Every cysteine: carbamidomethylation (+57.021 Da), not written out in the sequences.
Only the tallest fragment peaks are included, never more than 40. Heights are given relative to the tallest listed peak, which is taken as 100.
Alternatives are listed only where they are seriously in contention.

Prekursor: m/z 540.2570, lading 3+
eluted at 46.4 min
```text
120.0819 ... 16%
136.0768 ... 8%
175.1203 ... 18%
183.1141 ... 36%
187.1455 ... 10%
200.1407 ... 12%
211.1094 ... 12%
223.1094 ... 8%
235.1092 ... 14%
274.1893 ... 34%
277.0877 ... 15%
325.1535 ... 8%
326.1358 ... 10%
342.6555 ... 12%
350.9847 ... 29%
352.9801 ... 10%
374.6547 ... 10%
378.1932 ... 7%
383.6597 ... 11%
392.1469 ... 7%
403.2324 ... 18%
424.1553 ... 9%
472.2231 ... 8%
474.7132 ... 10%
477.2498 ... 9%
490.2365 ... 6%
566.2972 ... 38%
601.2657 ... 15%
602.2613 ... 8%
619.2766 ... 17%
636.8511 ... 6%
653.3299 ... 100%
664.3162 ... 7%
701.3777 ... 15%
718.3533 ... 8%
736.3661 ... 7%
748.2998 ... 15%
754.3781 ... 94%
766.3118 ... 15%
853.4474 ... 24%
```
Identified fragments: y1 at 175.12; y2 at 274.19; y3 at 403.23; y4 at 566.30; y5 at 653.33; y6 at 754.38; y7 at 853.45; b4 at 490.24; b5 at 619.28; b6 at 766.31; y6-H2O at 736.37; b2-NH3 at 211.11; b3-H2O at 325.15; b3-NH3 at 326.14; b4-H2O at 472.22; b5-H2O at 601.27; b6-H2O at 748.30; a2 at 200.14; internal-EM(ox) at 277.09; internal-DFE at 392.15; internal-FEM(ox) at 424.16; immonium F at 120.08; immonium Y at 136.08
Peptide candidates:
#1 QVDFEM(ox)VTSYEVR | 99%
PTMs: oxidation on M6
Formula: C70H107N17O25S
Calculated mass: 1617.7345 Da
Share of listed intensity explained: 71%
Protein: Protocadherin beta-16 (PCDHB16, Q9NRJ7)
Residues: 306-318
Organism: Homo sapiens
Order not shown by the fragments: Q1-F4

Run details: The origin of the sample is Homo sapiens. Protease for the digest: trypsin. Peptide fragmentation: HCD.